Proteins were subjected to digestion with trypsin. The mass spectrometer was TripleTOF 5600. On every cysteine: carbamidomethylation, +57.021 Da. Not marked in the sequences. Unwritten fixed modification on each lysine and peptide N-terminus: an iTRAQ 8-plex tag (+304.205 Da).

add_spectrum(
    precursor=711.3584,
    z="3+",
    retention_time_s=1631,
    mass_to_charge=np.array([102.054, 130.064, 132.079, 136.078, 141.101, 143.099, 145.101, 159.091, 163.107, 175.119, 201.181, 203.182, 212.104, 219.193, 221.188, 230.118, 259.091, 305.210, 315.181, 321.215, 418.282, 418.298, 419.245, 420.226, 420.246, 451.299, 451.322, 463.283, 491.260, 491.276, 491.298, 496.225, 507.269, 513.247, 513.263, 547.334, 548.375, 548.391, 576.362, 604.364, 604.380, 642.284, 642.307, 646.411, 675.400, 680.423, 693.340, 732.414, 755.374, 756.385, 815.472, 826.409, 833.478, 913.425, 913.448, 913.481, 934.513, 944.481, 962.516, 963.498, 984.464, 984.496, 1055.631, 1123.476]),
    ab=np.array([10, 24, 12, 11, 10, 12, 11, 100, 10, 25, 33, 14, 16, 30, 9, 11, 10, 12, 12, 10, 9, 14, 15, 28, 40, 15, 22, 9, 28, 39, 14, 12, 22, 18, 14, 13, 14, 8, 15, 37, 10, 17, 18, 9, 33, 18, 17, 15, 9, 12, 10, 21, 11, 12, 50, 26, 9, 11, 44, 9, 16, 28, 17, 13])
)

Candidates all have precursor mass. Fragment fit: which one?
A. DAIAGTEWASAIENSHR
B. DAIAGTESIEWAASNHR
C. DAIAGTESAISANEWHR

The answer is DAIAGTEWASAIENSHR, option A.

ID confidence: almost certain
Annotation:
102.054 → immonium E
159.091 → immonium W
175.119 → y1
420.246 → b1
463.283 → a2
491.276 → b2
496.225 → y4-NH3
513.247 → y4
576.362 → a3
604.364 → b3
642.284 → y5
675.400 → b4
732.414 → b5
755.374 → y6
815.472 → b6-H2O
826.409 → y7
833.478 → b6
913.448 → y8
934.513 → a7
944.481 → b7-H2O
962.516 → b7
984.496 → y9